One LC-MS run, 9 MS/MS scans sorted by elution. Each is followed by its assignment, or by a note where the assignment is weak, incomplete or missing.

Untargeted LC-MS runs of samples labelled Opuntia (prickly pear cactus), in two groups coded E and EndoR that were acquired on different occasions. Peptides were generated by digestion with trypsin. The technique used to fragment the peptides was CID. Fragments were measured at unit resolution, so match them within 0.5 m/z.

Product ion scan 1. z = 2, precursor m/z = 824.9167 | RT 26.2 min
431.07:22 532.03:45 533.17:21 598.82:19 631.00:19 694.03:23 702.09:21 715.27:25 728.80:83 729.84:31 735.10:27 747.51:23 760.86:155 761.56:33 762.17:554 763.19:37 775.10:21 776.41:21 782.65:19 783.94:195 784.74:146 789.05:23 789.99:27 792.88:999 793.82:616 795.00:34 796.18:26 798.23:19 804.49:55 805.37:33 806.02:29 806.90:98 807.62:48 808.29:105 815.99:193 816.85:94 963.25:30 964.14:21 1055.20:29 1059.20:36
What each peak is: 431.07: y4; 532.03: y5; 702.09: y7; 963.25: y9; 760.86: y14++; 798.23: y8-H2O; 728.80: b14-H2O++; 533.17: y5 isotope; 964.14: y9 isotope
Call: KPM(+15.99)ANQFNAVTAQGR
P(correct): 0.90
Modifications: oxidation on M3
Precursor mass error: +2.3 ppm

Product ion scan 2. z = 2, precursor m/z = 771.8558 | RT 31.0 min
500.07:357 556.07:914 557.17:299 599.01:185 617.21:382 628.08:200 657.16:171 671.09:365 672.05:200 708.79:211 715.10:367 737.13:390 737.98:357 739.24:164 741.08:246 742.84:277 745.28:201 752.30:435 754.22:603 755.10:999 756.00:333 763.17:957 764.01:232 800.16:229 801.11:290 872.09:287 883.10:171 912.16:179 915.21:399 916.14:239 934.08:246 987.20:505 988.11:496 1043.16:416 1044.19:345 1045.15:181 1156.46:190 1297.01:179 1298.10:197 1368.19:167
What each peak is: 556.07: y5; 671.09: y6; 800.16: y7; 915.21: y8; 1043.16: y9; 1156.46: y10; 500.07: b5; 628.08: b6; 872.09: b8; 987.20: b9; 763.17: p-H2O++; 557.17: y5 isotope; 672.05: y6 isotope; 916.14: y8 isotope; 1044.19: y9 isotope
Call: AADEIQDEDPNVAR
P(correct): 0.99
Modifications: none
Precursor mass error: +0.8 ppm

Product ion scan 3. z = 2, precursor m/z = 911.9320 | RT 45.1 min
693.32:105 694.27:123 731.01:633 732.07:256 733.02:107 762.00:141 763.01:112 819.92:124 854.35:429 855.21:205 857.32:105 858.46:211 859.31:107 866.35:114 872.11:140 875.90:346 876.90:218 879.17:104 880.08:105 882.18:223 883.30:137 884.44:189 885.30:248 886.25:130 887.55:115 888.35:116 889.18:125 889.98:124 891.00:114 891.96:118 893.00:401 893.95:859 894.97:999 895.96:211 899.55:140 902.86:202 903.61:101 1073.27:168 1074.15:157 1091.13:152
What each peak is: 902.86: p-H2O++
Call: KFADNEDLQAEWASAK
P(correct): 0.60

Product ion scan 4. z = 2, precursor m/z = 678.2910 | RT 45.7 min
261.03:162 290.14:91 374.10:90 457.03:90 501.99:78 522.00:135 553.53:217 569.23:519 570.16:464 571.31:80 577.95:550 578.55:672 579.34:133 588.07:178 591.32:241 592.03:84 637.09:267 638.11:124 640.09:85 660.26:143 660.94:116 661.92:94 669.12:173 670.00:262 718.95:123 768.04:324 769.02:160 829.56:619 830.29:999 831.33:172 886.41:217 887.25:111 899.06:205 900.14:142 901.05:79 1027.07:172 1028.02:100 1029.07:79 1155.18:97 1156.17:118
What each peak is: 290.14: y2; 522.00: y4; 637.09: y5; 768.04: y6; 899.06: y7; 1027.07: y8; 1155.18: y9; 578.55: y9++; 457.03: b4; 588.07: b5; 718.95: b6; 569.23: y9-H2O++; 669.12: p-H2O++; 638.11: y5 isotope; 769.02: y6 isotope; 900.14: y7 isotope; 1028.02: y8 isotope
Call: TVQQMMDTMDR
P(correct): 0.99
Modifications: none
Precursor mass error: -0.4 ppm

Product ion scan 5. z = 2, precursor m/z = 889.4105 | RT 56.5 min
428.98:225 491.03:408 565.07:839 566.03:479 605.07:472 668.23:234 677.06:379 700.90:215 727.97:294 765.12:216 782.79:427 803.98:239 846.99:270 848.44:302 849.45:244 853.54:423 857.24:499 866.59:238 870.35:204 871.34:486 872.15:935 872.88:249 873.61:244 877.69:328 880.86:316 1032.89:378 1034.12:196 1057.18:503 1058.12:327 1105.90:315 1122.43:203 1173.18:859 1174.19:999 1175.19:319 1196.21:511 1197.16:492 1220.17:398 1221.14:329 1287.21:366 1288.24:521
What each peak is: 677.06: y5; 1173.18: y10; 1287.21: y11; 700.90: y12++; 765.12: y13++; 491.03: b4; 605.07: b5
Call: TM(+15.99)EINPDNGIMEELR
P(correct): 0.90
Modifications: oxidation on M2
Precursor mass error: +2.4 ppm

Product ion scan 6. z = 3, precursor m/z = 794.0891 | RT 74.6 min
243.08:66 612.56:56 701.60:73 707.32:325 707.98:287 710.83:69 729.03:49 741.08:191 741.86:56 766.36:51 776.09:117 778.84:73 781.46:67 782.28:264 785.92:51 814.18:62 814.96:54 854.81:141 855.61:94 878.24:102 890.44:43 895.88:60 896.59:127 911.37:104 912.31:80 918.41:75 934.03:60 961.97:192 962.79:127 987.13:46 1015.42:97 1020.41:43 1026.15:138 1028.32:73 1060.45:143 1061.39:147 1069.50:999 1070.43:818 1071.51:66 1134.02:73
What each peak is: 766.36: y6; 854.81: y15++; 911.37: y16++; 961.97: y17++; 1026.15: y18++; 1069.50: y19++; 1134.02: y20++; 243.08: b2; 781.46: y14-H2O++; 1060.45: b19++ or y19-H2O++
Call: LESQTLESLLVSGEKDYIIDK
P(correct): 0.90
Modifications: none
Precursor mass error: +1.4 ppm

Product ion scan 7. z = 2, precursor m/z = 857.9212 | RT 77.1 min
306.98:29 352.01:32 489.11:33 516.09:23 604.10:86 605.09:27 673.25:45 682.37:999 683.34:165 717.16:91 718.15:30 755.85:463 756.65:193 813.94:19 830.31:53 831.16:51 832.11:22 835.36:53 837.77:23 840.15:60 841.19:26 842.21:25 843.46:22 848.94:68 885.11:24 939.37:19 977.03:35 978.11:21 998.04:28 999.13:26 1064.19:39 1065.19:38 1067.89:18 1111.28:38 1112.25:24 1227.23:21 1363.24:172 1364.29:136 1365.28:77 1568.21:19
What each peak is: 489.11: y4; 604.10: y5; 717.16: y6; 830.31: y7; 1064.19: y9; 1363.24: y12; 682.37: y12++; 755.85: y13++; 352.01: b3; 885.11: b8; 998.04: b9; 1111.28: b10; 673.25: y12-H2O++; 848.94: p-H2O++; 605.09: y5 isotope; 718.15: y6 isotope; 1112.25: b10 isotope; 1364.29: y12 isotope
Call: GFFPSDSFLLDNVEK
P(correct): 0.99
Modifications: none
Precursor mass error: +1.7 ppm

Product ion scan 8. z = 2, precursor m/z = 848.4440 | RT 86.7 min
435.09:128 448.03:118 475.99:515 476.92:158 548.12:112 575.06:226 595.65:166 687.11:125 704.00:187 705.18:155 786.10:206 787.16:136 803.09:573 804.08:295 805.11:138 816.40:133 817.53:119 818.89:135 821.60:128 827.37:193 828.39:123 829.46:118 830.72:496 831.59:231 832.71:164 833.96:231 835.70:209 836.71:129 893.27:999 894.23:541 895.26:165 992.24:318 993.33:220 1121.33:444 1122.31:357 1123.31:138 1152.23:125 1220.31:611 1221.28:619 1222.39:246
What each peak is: 435.09: y3; 548.12: y4; 893.27: y7; 992.24: y8; 1121.33: y9; 1220.31: y10; 475.99: b4; 575.06: b5; 704.00: b6; 803.09: b7; 687.11: b6-NH3; 786.10: b7-NH3; 448.03: a4; 476.92: b4 isotope; 787.16: b7-NH3 isotope; 804.08: b7 isotope; 894.23: y7 isotope; 993.33: y8 isotope; 1122.31: y9 isotope
Call: DM(+15.99)NVVEVPTFLFLR
P(correct): 0.90
Modifications: oxidation on M2
Precursor mass error: +1.9 ppm

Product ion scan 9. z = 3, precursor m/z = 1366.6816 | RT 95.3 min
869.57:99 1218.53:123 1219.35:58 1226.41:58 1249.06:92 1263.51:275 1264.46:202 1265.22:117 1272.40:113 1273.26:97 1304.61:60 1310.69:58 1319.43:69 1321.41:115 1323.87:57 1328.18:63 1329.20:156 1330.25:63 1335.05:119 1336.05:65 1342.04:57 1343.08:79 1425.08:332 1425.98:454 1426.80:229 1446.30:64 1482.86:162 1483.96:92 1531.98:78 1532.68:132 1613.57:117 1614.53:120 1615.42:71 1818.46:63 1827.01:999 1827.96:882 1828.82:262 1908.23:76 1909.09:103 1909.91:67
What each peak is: 869.57: y16++; 1263.51: y24++; 1425.08: y27++; 1482.86: y28++; 1532.68: y29++; 1613.57: y30++; 1827.01: y34++; 1218.53: y34+++; 1342.04: b25-H2O++
Call: NPAYPDTLYVDPLIGPDTVSTMPDQALLAFIDHGTPSR
P(correct): 0.60